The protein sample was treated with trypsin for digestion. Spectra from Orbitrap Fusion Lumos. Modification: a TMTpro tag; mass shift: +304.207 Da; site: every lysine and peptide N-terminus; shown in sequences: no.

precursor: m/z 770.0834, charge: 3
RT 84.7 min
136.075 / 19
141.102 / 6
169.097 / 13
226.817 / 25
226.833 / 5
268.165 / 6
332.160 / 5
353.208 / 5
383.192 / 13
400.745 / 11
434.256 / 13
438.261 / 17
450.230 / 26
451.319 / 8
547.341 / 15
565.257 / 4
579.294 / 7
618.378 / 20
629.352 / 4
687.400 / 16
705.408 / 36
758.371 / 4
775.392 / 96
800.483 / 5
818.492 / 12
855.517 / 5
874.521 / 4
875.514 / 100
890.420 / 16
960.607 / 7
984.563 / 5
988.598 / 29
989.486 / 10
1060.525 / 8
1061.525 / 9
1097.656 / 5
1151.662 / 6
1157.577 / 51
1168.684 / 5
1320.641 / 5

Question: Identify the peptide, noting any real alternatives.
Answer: Q(+0.98)IASLGIYPAVDPLDSTSR, probability 99%

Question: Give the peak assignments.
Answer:
| m/z | ion |
|---|---|
| 450.230 | y4 |
| 565.257 | y5 |
| 775.392 | y7 |
| 890.420 | y8 |
| 989.486 | y9 |
| 1060.525 | y10 |
| 1157.577 | y11 |
| 579.294 | y11(2+) |
| 1320.641 | y12 |
| 434.256 | b1 |
| 547.341 | b2 |
| 618.378 | b3 |
| 705.408 | b4 |
| 818.492 | b5 |
| 875.514 | b6 |
| 988.598 | b7 |
| 1151.662 | b8 |
| 758.371 | y7-NH3 |
| 687.400 | b4-H2O |
| 800.483 | b5-H2O |
| 960.607 | a7 |
| 141.102 | PA-CO internal |
| 169.097 | PA internal |
| 268.165 | PAV internal |
| 332.160 | YPA internal |
| 383.192 | PAVD internal |
| 136.075 | immonium Y |
| 1061.525 | y10 M+1 |

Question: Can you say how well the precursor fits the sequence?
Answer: That is an error of 0.0 ppm, since the calculated m/z is 770.0834.

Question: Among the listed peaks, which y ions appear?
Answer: y4, y5, y7, y8, y9, y10, y11 and y12.

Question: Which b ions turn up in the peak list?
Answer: b1, b2, b3, b4, b5, b6, b7 and b8.